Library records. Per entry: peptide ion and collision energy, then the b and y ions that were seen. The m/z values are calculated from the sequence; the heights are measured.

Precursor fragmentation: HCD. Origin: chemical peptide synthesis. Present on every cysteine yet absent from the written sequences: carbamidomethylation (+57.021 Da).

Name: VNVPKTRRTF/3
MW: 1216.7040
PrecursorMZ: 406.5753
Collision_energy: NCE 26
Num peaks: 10
166.086 1 y1
214.119 15 b2
267.134 1 y2
313.187 1 b3
404.743 1 y6^2+
453.269 44 y7^2+
502.804 45 y8^2+
559.825 100 y9^2+
639.382 1 b6
905.532 1 y7

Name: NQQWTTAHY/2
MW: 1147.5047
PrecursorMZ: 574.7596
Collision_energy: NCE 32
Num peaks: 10
182.081 22 y1
243.109 50 b2
319.140 100 y2
371.167 31 b3
390.177 27 y3
491.225 37 y4
557.247 10 b4
592.273 66 y5
778.352 63 y6
906.410 25 y7

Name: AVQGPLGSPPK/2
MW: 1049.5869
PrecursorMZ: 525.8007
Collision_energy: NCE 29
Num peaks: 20
147.113 11 y1
171.113 35 b2
244.166 7 y2
299.171 19 b3
341.218 52 y3
348.208 9 y7^2+
356.193 9 b4
376.719 1 y8^2+
428.250 8 y4
440.748 35 y9^2+
453.246 1 b5
485.272 27 y5
490.282 5 y10^2+
566.330 1 b6
598.356 3 y6
695.409 36 y7
710.383 4 b8
752.430 100 y8
880.489 49 y9
904.489 6 b10

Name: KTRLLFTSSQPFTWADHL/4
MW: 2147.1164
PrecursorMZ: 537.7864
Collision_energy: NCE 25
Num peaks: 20
132.102 3 y1
269.161 4 y2
321.156 3 y5^2+
371.680 5 y6^2+
384.188 3 y3
388.224 4 b10^3+
455.225 13 y4
469.598 2 b12^3+
474.287 4 b8^2+
493.740 22 y8^2+
503.280 13 b13^3+
517.803 10 b9^2+
581.833 100 b10^2+
630.359 10 b11^2+
641.304 25 y5
703.893 8 b12^2+
742.352 39 y6
754.417 6 b13^2+
889.420 3 y7
986.473 8 y8

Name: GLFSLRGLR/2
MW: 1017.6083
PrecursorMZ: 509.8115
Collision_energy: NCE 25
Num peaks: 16
171.113 28 b2
175.119 100 y1
251.166 4 y4^2+
288.203 5 y2
307.708 6 y5^2+
318.181 16 b3
345.224 35 y3
351.224 9 y6^2+
405.213 11 b4
424.759 22 y7^2+
518.297 4 b5
674.398 21 b6
701.442 7 y6
731.420 6 b7
844.504 82 b8
848.510 5 y7

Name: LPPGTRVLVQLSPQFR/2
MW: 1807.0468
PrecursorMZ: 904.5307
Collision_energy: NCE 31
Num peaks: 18
175.119 100 y1
211.144 58 b2
322.187 15 y2
547.299 53 y4
622.367 29 b6
634.331 31 y5
747.415 17 y6
799.462 48 y14^2+
817.475 13 b15^2+
847.989 90 y15^2+
875.473 40 y7
933.588 19 b9
974.542 36 y8
1087.626 45 y9
1174.731 30 b11
1186.694 33 y10
1261.763 69 b12
1633.942 18 b15

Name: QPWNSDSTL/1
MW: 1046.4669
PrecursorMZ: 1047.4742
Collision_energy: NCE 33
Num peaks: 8
226.119 23 b2
233.150 14 y2
412.198 100 b3
522.241 17 y5
613.273 21 b5
822.363 29 y7
916.380 63 b8
919.416 28 y8

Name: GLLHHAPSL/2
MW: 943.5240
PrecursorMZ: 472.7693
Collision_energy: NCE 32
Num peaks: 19
110.071 25 H immonium
132.102 30 y1
171.113 18 b2
219.134 23 y2
279.661 5 b5^2+
315.180 19 b6^2+
316.187 59 y3
331.174 2 y6^2+
363.706 17 b7^2+
387.224 9 y4
387.716 13 y7^2+
407.222 17 b8^2+
421.256 16 b4
524.283 15 y5
558.315 29 b5
629.352 100 b6
661.342 20 y6
774.426 11 y7
813.437 7 b8